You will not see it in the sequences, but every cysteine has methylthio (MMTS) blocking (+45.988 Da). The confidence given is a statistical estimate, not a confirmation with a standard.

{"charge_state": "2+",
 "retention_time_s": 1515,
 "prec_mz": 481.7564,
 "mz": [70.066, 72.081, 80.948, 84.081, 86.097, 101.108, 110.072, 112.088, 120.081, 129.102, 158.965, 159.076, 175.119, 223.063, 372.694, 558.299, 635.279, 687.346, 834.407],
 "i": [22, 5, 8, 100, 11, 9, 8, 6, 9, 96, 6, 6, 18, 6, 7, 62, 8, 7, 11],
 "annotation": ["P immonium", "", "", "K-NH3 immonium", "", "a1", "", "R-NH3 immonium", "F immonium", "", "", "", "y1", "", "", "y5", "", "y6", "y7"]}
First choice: KFEPGTQR 99%
Elemental formula: C42H67N13O13
Calculated monoisotopic mass: 961.4981 Da
Share of listed intensity explained: 60%
Bond coverage: 4 of 7
Neutral mass: 961.498 Da

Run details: organism=Homo sapiens. Experimental condition: strain: MV4-11; material: nuclear extract of leukemia cells; treatment: anti-BRD4 pull-down; extract: BRD4 immunopurification, on-bead digest. Cleavage enzyme: trypsin. The instrument was Q Exactive, and the fragmentation method was HCD.